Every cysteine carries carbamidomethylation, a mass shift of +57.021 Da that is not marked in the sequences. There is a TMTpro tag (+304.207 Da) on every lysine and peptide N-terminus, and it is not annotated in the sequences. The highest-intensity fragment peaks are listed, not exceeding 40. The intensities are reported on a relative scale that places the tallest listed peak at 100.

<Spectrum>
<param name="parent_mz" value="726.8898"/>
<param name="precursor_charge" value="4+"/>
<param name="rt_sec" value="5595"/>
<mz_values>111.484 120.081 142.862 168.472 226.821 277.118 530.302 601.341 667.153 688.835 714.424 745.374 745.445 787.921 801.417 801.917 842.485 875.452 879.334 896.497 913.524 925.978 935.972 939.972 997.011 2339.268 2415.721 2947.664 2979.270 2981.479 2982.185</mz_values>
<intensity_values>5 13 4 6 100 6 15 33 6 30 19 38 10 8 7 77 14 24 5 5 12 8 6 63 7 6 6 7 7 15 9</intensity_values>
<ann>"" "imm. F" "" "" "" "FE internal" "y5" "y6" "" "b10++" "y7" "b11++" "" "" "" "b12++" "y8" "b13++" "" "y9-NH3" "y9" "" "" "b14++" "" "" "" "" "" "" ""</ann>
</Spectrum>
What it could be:
* GEEVSRPSDDILFEIAQLAAQGVR, strong, 90%
Modifications: only the fixed ones; Chemical formula: C120[13C]7H207N33[15N]2O42; Calculated monoisotopic mass: 2903.5313 Da; Error: -0.4 ppm; Share of listed intensity explained: 61%; Backbone bonds with an ion: 10 of 23; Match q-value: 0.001

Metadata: Digestion enzyme: trypsin. The instrument in this experiment was Orbitrap Fusion Lumos.